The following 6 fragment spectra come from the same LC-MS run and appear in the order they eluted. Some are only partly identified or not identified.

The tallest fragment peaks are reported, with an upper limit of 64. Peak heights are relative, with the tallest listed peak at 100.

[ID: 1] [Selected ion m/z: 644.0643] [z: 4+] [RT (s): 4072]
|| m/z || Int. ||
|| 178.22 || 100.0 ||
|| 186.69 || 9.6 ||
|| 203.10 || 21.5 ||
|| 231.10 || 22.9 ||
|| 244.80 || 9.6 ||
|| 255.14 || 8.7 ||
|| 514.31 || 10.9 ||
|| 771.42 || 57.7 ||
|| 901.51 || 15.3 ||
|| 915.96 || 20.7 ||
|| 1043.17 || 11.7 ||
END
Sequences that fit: {"TEYMAFPKPFESSSSIGAEK(gg)PR": 0.60}
Observed mass: 2572.228 Da
Annotated peaks:
771.42  y6
231.10  b2
203.10  a2
915.96  y16++
514.31  y3
255.14  y2-NH3

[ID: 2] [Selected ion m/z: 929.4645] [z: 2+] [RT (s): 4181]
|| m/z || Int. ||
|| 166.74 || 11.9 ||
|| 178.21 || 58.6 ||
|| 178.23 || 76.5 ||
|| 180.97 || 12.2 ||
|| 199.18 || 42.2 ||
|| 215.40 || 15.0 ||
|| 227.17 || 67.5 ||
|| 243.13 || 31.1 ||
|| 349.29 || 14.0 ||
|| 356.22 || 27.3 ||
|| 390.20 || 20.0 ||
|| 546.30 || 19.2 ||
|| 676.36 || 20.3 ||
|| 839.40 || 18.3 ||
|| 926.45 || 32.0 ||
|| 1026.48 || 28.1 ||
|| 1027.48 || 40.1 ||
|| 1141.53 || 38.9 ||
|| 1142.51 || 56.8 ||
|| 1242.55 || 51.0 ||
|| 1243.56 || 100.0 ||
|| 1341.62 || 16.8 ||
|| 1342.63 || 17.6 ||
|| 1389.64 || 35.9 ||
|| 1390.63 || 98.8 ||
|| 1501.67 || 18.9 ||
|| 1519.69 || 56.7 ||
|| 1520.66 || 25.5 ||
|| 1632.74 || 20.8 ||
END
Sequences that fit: {"LLLEFTDTSYEEK(gg)R": 0.90}
Precursor error: -0.6 ppm | Bond coverage: 6 of 13 | Observed mass: 1856.914 Da
Annotated peaks:
227.17  b2
1242.55  y9
199.18  a2
1141.53  y8
1389.64  y10
1026.48  y7
356.22  int(LLE)
390.20  int(LEF)
546.30  y3
1501.67  y11-NH3

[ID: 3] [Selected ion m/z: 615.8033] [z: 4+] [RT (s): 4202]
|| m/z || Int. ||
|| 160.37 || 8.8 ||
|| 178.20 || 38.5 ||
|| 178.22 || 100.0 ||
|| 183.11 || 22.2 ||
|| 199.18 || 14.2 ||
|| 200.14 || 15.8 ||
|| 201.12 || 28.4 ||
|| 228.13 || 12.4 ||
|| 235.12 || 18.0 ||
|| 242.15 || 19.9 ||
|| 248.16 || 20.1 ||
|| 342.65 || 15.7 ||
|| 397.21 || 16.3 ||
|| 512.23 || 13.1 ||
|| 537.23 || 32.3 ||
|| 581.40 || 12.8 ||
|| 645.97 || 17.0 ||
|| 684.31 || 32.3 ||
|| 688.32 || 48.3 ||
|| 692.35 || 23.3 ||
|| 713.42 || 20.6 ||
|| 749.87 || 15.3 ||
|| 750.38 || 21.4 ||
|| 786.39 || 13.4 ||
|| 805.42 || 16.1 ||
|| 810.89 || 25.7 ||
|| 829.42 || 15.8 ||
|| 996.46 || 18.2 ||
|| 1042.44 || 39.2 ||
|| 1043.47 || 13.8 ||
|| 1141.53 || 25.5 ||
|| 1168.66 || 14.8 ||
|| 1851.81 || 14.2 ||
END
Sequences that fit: {"EVLQK(gg)EMLPHVGVSDFC(cam)ETK": 0.90}
Precursor error: +0.7 ppm | Bond coverage: 6 of 19 | Observed mass: 2459.184 Da
Annotated peaks:
688.32  y12++
1042.44  y9
537.23  y4
684.31  y5
201.12  a2
1141.53  y10
248.16  y2
342.65  y5++

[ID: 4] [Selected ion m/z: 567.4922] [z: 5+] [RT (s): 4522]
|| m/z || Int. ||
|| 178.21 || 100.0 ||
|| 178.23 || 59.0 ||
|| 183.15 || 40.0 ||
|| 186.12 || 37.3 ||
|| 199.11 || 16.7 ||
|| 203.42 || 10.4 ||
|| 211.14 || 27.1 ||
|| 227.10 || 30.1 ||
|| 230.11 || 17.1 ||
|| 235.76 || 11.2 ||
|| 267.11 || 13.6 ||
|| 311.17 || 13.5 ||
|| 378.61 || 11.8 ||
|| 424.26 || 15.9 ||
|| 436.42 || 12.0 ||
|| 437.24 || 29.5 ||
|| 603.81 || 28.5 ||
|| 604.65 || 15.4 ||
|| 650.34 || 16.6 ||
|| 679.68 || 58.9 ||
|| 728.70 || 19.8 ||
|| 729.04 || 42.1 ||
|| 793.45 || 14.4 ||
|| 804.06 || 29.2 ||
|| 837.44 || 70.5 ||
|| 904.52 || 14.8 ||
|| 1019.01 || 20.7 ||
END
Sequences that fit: {"NVPLPEFPEHPFQEEHLK(gg)QLYK": 0.85}
Precursor error: +0.4 ppm | Bond coverage: 6 of 21 | Observed mass: 2832.425 Da
Annotated peaks:
837.44  y12++
679.68  y15+++
729.04  y16+++ M+1
186.12  a2
437.24  int(PLPE)
804.06  y18+++
1019.01  y15++
728.70  y16+++
650.34  b6
424.26  b4
793.45  y5
311.17  b3

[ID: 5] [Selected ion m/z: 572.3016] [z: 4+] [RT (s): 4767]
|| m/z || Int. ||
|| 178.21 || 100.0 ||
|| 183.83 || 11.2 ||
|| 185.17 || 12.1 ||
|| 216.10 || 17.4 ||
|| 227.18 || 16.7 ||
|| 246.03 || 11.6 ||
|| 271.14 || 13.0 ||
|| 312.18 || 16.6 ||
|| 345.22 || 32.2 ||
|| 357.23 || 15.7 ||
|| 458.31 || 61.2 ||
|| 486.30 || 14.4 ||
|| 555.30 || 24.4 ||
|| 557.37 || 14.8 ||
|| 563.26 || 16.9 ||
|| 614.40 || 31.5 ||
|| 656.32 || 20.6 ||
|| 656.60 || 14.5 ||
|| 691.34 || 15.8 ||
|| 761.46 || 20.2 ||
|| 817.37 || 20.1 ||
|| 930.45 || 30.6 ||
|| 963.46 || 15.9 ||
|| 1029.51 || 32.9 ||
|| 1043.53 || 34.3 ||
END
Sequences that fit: {"M(ox)C(cam)GNVK(gg)HLIQVDFGVLAVR": 0.90}
Precursor error: +0.0 ppm | Bond coverage: 6 of 18 | Observed mass: 2285.177 Da
Annotated peaks:
458.31  y4
345.22  y3
614.40  y6
656.32  b10++
761.46  y7
557.37  y5
271.14  int(GNV)

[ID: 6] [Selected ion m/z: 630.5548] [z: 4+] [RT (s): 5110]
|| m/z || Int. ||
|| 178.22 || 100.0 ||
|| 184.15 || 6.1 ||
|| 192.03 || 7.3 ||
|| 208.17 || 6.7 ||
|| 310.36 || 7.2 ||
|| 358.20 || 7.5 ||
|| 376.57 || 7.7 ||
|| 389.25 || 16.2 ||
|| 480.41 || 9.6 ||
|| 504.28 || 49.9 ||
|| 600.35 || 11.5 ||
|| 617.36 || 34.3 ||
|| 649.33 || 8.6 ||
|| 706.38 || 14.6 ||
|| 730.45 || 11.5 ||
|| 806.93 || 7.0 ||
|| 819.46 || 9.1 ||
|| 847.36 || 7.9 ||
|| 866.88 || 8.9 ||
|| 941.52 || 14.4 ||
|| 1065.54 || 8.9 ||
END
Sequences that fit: {"GC(cam)AC(cam)AQK(gg)QLHFMDQLLDTIR": 0.60}
Observed mass: 2518.190 Da
Annotated peaks:
504.28  y4
617.36  y5
389.25  y3
730.45  y6
600.35  y5-NH3

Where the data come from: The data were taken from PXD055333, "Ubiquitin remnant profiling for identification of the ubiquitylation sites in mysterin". The sample originates from Homo sapiens. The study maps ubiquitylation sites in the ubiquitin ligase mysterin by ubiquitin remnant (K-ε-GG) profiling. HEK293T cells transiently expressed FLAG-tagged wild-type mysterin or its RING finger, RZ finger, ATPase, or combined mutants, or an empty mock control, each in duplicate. Sample conditions: strain: HEK293T; material: cells; genotype: mysterin RZ finger mutant (H4509A) overexpression; extract: K-ε-GG ubiquitin remnant peptide enrichment. The protein sample was treated with trypsin for digestion. MS/MS on Orbitrap Fusion Lumos, fragmentation by HCD.